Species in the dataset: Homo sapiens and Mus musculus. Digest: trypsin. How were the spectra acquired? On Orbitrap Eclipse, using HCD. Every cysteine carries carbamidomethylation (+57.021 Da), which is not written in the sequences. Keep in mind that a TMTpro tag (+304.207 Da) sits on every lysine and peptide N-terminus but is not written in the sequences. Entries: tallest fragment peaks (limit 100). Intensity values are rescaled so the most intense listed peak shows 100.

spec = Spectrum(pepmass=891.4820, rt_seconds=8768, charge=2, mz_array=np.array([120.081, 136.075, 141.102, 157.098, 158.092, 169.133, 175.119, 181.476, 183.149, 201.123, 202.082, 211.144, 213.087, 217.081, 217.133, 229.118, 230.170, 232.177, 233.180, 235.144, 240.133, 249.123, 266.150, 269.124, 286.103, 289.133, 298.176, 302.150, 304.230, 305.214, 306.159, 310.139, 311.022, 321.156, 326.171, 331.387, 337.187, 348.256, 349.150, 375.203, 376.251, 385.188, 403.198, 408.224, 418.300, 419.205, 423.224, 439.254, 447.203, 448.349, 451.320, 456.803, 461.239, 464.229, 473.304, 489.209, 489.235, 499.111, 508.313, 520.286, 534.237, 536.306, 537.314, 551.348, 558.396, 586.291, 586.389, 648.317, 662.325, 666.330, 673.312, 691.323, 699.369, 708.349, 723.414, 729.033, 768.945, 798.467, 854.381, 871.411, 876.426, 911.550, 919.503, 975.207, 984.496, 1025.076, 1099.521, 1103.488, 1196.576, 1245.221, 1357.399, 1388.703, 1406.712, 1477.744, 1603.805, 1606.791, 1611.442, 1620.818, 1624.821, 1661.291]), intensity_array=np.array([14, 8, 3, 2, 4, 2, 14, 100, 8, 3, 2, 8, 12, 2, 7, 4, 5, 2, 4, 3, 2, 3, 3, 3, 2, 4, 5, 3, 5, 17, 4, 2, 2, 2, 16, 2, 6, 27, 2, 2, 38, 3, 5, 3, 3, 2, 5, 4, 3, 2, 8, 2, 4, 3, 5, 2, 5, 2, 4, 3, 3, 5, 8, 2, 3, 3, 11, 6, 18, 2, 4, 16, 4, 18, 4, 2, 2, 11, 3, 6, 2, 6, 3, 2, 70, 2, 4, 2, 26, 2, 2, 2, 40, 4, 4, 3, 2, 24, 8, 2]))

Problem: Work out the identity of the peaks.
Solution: y_1 +R at 175.119 | y_2 +M at 306.159 | y_4 +GT at 464.229 | y_6 +PF at 708.349 | y_7 +Y at 871.411 | y_8 +L at 984.496 | y_9 +D at 1099.521 | y_10 +P at 1196.576 | y_12 +PL at 1406.712 | b_1 +A at 376.251 | b_2 +P at 473.304 | b_3 +L at 586.389 | b_5 +PD at 798.467 | b_6 +L at 911.550 | y_1-17 at 158.092 | y_2-17 at 289.133 | y_4-17 at 447.203 | y_6-17 at 691.323 | y_7-17 at 854.381 | y_12-18 at 1388.703 | a_1 at 348.256 | a_3 at 558.396 | int. PL-28 at 183.149 | int. DL-28 at 201.123 | int. PL at 211.144 | int. PD at 213.087 | int. DL at 229.118 | int. PFG at 302.150 | int. LPD at 326.171 | int. PFGT at 403.198 | int. PLPD at 423.224 | int. LPDL at 439.254 | int. PDLY at 489.235 | int. PFGTM at 534.237 | int. PLPDL at 536.306 | int. PLPDLY at 699.369 | immonium F at 120.081 | immonium Y at 136.075 | intact tag at 305.214

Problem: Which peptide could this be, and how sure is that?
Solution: APLPDLYPFGTMR, probability 0.99

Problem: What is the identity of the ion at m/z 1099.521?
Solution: It is y_9 at m/z 1099.521: the last 9 residues (DLYPFGTMR), charge 1+.